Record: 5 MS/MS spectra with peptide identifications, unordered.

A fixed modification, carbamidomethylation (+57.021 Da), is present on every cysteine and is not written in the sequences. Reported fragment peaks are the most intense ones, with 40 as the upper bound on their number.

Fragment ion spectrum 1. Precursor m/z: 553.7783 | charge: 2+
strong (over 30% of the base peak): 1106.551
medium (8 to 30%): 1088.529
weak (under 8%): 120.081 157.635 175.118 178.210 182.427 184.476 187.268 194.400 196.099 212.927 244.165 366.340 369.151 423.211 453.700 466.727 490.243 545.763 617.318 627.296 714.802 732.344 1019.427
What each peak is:
- immonium F, 120.081
- y_1, 175.118
- b_7++, 423.211
- b_8++, 466.727
- b_4, 490.243
- y_5, 617.318
- b_5, 627.296
- y_6, 732.344
- p, 1106.551
Candidates, best first:
#1 AFRDHFASR (prob. 0.90)
Monoisotopic mass: 1105.5417 Da
Protein's organism: Trichoplusia ni

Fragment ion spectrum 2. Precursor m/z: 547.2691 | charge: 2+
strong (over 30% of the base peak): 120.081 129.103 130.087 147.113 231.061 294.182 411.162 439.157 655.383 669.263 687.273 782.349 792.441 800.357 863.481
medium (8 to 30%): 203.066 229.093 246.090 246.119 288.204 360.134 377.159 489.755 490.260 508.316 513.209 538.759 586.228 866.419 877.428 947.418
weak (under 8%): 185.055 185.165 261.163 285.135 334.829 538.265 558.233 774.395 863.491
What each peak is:
- immonium F, 120.081
- y_1-H2O, 129.103
- y_1-NH3, 130.087
- y_1, 147.113
- a_2, 203.066
- b_2, 231.061
- internal HF, 285.135
- y_2, 294.182
- a_4, 411.162
- b_4, 439.157
- y_8++, 489.755
- y_8++ isotope, 490.260
- y_4, 508.316
- p-H2O++, 538.265
- p-NH3++, 538.759
- a_5, 558.233
- b_5, 586.228
- y_5, 655.383
- b_6-H2O, 669.263
- b_6, 687.273
- b_7-H2O, 782.349
- y_6, 792.441
- b_7, 800.357
- y_7, 863.481
- b_8, 947.418
Candidates, best first:
#1 DDAHFTIFK (prob. 0.99)
Monoisotopic mass: 1092.5240 Da
Protein's organism: Trichoplusia ni

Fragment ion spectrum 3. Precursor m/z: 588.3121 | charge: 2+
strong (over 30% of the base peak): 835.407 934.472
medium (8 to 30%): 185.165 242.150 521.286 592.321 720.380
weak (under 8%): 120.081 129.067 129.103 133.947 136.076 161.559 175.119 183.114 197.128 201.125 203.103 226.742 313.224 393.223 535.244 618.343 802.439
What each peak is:
- immonium F, 120.081
- b_2, 129.067
- y_1, 175.119
- b_3, 242.150
- y_3, 393.223
- y_4, 521.286
- y_5, 592.321
- y_6, 720.380
- y_7, 835.407
- y_8, 934.472
Candidates, best first:
#1 AGLVDQAQFAR (prob. 0.99)
Monoisotopic mass: 1174.6095 Da
Protein's organism: Trichoplusia ni

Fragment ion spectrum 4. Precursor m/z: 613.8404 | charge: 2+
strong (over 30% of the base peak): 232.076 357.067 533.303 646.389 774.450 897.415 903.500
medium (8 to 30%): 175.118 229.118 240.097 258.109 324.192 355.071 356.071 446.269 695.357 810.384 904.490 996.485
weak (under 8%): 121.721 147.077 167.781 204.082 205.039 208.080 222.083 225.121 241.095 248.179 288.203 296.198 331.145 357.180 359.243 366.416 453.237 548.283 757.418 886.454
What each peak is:
- y_1, 175.118
- b_2, 225.121
- internal VE, 229.118
- internal EQ-H2O, 240.097
- internal EQ, 258.109
- y_2, 288.203
- a_3, 296.198
- b_3, 324.192
- y_3, 359.243
- y_4, 446.269
- b_4, 453.237
- y_5, 533.303
- y_6, 646.389
- y_7-NH3, 757.418
- y_7, 774.450
- y_8-NH3, 886.454
- y_8, 903.500
Candidates, best first:
#1 (pyro)-QLVEQLSSALR (prob. 0.99)
Monoisotopic mass: 1225.6667 Da
Protein's organism: Trichoplusia ni

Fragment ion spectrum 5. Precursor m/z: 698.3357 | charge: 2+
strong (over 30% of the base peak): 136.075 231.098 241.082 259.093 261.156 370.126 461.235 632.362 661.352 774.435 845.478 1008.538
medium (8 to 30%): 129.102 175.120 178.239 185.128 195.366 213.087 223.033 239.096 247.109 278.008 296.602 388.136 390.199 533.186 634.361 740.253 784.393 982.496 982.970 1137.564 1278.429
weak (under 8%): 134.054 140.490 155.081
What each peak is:
- y_1-H2O, 129.102
- immonium Y, 136.075
- internal AI, 185.128
- a_2, 231.098
- b_2-H2O, 241.082
- b_2, 259.093
- y_2, 261.156
- b_3-H2O, 370.126
- b_3, 388.136
- y_3, 390.199
- y_4, 461.235
- b_4-H2O, 533.186
- y_6, 661.352
- y_7, 774.435
- y_8, 845.478
- y_9, 1008.538
Candidates, best first:
#1 EEEYAISLAENK (prob. 0.99)
Monoisotopic mass: 1394.6565 Da

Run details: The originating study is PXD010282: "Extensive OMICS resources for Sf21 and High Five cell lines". Species listed for the study: Spodoptera frugiperda and Trichoplusia ni. The peptides come from proteins digested with trypsin. Where isotope peaks gave a fragment's charge, it was converted to its singly charged m/z.